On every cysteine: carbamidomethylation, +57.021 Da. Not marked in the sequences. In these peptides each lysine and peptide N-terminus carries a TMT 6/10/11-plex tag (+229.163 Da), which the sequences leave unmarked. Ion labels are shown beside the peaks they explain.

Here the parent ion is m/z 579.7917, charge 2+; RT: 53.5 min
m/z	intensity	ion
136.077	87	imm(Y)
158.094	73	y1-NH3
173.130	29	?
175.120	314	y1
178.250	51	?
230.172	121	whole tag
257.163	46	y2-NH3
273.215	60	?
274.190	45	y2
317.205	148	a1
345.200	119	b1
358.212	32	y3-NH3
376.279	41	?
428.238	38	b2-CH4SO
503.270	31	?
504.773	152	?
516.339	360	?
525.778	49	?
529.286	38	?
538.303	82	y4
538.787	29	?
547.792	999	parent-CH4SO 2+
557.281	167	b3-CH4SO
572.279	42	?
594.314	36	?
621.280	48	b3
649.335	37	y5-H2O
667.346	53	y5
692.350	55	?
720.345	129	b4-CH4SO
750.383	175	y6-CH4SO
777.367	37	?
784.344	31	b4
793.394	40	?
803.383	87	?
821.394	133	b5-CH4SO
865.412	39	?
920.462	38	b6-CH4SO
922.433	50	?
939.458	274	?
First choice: DM[Oxidation]EYTVR
How sure: very high
Modifications: oxidation on M2; Calculated mass: 1157.5590 Da; Share of listed intensity explained: 66%; Taxon: Desulfitobacterium hafniense; Observed mass: 1157.569 Da

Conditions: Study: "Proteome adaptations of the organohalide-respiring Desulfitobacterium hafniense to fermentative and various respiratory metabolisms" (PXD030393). The sample material stems from Desulfitobacterium hafniense DCB-2. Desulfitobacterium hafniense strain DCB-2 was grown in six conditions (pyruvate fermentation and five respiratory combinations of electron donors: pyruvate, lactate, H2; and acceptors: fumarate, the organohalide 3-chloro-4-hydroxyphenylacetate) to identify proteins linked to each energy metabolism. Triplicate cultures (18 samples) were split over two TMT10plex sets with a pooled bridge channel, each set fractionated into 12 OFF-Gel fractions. Experimental condition: strain: DCB-2; material: cells; extract: OFF-Gel peptide fraction; fraction: 01. The digest was prepared with trypsin. How were the spectra acquired? On Orbitrap Fusion Lumos, using HCD.